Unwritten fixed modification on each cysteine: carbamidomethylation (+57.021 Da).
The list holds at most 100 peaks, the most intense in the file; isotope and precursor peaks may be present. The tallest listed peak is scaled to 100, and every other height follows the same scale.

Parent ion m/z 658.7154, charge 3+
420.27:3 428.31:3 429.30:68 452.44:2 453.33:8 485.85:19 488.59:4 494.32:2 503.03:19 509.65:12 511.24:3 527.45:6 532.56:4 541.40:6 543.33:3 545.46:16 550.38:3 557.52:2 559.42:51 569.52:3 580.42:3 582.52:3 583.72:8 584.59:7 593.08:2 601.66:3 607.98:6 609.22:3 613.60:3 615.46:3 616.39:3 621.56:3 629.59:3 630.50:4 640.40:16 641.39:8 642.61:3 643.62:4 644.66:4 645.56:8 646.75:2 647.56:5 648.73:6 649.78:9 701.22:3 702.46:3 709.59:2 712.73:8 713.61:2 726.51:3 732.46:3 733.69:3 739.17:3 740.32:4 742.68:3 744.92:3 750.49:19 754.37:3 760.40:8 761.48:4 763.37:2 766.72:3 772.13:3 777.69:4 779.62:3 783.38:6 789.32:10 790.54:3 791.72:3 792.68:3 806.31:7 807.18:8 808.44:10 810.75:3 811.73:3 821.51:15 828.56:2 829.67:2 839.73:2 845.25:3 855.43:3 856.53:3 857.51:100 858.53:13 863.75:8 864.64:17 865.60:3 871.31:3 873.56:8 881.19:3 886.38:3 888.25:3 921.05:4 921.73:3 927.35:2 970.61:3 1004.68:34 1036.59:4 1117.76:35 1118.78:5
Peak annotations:
ion	m/z
y7²⁺	429.30
b9²⁺	453.33
y8²⁺	485.85
b10²⁺	503.03
b11²⁺	559.42
y10²⁺	583.72
y11²⁺	640.40
y5	645.56
y5 isotope	646.75
y6	760.40
y6 isotope	761.48
b8	808.44
y7	857.51
y7 isotope	858.53
y16-H2O²⁺	864.64
y8	970.61
b10	1004.68
b11	1117.76
b11 isotope	1118.78
First choice: VEAGPKILPVLPDDLIER 0.99
Modified residues: none
Explained intensity: 55%
From protein: NADH dehydrogenase-like protein YjlD (yjlD, P80861)
Precursor neutral mass: 1973.124 Da
Termini: one end was not made by the enzyme

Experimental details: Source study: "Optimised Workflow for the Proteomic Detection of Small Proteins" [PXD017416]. The sample was obtained from Bacillus subtilis subsp. subtilis str. 168. The proteins were cleaved with trypsin. How were the ions fragmented? By CID. The fragment scans are low resolution (about ±0.5 m/z).